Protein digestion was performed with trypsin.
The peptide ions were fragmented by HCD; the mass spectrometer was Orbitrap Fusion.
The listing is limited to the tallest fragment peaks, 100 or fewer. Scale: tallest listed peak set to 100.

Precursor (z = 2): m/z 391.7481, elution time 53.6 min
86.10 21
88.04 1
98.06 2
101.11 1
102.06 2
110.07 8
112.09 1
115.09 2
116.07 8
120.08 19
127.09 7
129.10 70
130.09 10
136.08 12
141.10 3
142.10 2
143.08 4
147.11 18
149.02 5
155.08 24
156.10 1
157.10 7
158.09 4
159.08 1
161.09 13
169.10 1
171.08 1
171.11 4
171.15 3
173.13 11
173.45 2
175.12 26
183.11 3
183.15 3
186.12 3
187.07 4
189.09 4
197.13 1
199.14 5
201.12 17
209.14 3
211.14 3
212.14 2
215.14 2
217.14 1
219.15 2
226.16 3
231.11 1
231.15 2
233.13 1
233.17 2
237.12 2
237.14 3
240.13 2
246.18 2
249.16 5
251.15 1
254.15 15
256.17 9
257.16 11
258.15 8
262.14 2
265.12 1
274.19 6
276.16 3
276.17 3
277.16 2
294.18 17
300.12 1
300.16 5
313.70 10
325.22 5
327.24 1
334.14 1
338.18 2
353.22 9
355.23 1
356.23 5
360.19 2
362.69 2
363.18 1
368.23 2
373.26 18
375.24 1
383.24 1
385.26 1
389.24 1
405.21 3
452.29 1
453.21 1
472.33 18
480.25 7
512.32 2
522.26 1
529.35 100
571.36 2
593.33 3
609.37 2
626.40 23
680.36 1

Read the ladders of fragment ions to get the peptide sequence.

The neutral mass calculated from the precursor m/z 391.7481 and charge 2+ is 781.482 Da.

y ladder from the C-terminus, baseline water + proton = 19.018:
y1 175.12: +156.10 = R
y2 274.19: +99.07 = V
y3 373.26: +99.07 = V
y4 472.33: +99.07 = V
y5 529.35: +57.02 = G
y6 626.40: +97.05 = P
Remaining mass between the last y ion and MH+: 156.09 = possibly R, or G + V

Stepping through the b ions from the N-terminus, beginning from a proton (1.007):
b ion 157.10: +156.09 = possibly R, or G + V
b ion 254.15: +97.05 = P

What the steps support is <156.09>PGVVVR; they leave the rest open.

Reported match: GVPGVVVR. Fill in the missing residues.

GV accounts for the 156.09 gap (calc. 156.090).
Whole peptide: calculated 781.481 Da, measured 781.482.

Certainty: confident
Annotated peaks: y5 (529.35) | a2 (129.10) | y1 (175.12) | int. PG (155.08) | y6 (626.40) | y4 (472.33) | y3 (373.26) | b3 (254.15) | y2-NH3 (257.16) | y6++ (313.70) | int. GVV (256.17) | int. VPGV (353.22) | int. PG-CO (127.09) | b2 (157.10) | y2 (274.19) | y3-NH3 (356.23) | int. VV (199.14) | y1-NH3 (158.09) | a3 (226.16) | int. VV-CO (171.15) | y5-NH3 (512.32) | y6-NH3 (609.37) | int. GVVV (355.23) | imm. R-NH3 (112.09) | int. VP (197.13) | int. PGVVV (452.29)